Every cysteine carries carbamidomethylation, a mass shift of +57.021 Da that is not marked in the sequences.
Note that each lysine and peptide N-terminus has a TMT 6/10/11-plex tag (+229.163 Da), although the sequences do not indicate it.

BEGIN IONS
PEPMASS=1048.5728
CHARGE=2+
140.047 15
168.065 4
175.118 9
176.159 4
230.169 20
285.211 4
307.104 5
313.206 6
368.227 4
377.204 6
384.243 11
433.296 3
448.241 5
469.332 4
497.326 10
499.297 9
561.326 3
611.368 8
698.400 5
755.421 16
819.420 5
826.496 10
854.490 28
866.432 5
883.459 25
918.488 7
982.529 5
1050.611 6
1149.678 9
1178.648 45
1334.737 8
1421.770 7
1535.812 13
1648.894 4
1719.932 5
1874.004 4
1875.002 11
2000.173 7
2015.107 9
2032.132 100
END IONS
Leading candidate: M[+15.9949]AINSGVPVVPGTENPIR
Confidence: 0.99
Not ruled out: n/a
PTMs: oxidation on M1
Molecular formula: C88[13C]4H155N24[15N]O28S
Calculated mass: 2095.1299 Da
Precursor mass error: +0.6 ppm
Cleavages seen: 11 of 17
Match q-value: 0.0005
Precursor neutral mass: 2095.131 Da
Stretches of unproven order: P8-V9, P11-E14, N15-I17
Labelled peaks:
175.12,y1+
230.17,whole tag
368.23,y3-NH3+
377.20,b1+
384.24,b2-CH4SO+
448.24,b2+
497.33,b3-CH4SO+
499.30,y4+
561.33,b3+
611.37,b4-CH4SO+
698.40,b5-CH4SO+
755.42,b6-CH4SO+
819.42,b6+
854.49,b7-CH4SO+
866.43,y8-NH3+
883.46,y8+
918.49,b7+
982.53,y9+
1050.61,b9-CH4SO+
1149.68,b10-CH4SO+
1178.65,y11+
1334.74,y13+
1421.77,y14+
1535.81,y15+
1648.89,y16+
1719.93,y17+

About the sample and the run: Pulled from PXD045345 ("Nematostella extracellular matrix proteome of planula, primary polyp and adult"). Taxon: Nematostella vectensis. Sample details: material: decellularized mesoglea (extracellular matrix). Digest: trypsin. Analysis was carried out on Q Exactive.